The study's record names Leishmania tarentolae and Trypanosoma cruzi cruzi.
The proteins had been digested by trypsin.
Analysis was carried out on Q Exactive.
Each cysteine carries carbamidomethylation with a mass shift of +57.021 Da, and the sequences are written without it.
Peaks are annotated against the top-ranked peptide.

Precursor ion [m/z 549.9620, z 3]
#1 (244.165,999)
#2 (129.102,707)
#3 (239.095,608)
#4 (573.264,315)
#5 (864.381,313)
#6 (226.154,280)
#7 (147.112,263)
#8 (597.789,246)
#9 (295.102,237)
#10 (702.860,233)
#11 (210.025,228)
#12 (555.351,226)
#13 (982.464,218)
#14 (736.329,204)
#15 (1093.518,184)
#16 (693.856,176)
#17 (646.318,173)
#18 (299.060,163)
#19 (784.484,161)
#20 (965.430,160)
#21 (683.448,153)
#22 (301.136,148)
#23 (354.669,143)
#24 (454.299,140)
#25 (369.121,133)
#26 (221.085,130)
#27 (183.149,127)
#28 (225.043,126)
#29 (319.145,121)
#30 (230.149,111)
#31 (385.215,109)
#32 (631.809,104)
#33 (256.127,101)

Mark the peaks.
147.112 -> y1 +K, 244.165 -> y2 +P, 454.299 -> y4 +PL, 555.351 -> y5 +T, 683.448 -> y6 +K, 784.484 -> y7 +T, 573.264 -> b5, 736.329 -> b6 +Y, 864.381 -> b7 +Q, 965.430 -> b8 +T, 1093.518 -> b9 +K, 597.789 -> b10²⁺ +T, 646.318 -> b11²⁺ +P, 702.860 -> b12²⁺ +L, 129.102 -> y1-H2O, 226.154 -> y2-H2O, 693.856 -> b12-H2O²⁺, 230.149 -> int TK

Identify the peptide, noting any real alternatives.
{"DSVRDYQTKTPLPK": "very strong"}